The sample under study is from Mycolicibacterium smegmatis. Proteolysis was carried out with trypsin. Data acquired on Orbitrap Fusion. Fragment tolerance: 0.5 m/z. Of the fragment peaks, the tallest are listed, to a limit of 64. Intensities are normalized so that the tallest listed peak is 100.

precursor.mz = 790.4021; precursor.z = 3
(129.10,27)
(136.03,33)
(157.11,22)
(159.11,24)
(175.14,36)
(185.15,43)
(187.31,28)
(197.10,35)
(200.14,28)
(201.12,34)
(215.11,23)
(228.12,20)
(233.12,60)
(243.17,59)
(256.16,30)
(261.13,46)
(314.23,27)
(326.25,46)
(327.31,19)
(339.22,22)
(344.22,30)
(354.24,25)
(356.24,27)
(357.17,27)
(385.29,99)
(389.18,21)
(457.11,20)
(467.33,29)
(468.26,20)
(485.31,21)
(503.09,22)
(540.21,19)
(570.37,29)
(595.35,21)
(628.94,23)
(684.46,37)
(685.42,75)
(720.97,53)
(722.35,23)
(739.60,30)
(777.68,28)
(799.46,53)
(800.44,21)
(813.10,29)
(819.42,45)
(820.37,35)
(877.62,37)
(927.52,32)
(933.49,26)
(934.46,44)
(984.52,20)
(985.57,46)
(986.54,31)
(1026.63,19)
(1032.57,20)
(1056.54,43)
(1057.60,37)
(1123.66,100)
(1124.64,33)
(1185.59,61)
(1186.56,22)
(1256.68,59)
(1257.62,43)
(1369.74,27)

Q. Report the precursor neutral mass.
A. The m/z less the proton mass (1.00728), all multiplied by 3, is 2368.184 Da.

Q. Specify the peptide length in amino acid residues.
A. 21 residues.

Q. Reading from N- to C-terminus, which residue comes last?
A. R (arginine).

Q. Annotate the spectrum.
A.
175.14	y1
385.29	y3
570.37	y5
684.46	y6
799.46	y7
985.57	y8
1056.54	y9
1185.59	y10
1256.68	y11
628.94	y11++
1369.74	y12
685.42	y12++
720.97	y13++
777.68	y14++
813.10	y15++
877.62	y16++
934.46	y17++
261.13	b2
389.18	b3
503.09	b4
157.11	y1-H2O
485.31	b4-H2O
1032.57	b19-H2O++
233.12	a2
159.11	immonium W
800.44	y7 M+1
986.54	y8 M+1
1186.56	y10 M+1
1257.62	y11 M+1

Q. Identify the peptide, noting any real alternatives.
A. MEQNLEALALAEAWDNGKPIR (99%)

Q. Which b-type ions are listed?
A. b2, b3 and b4.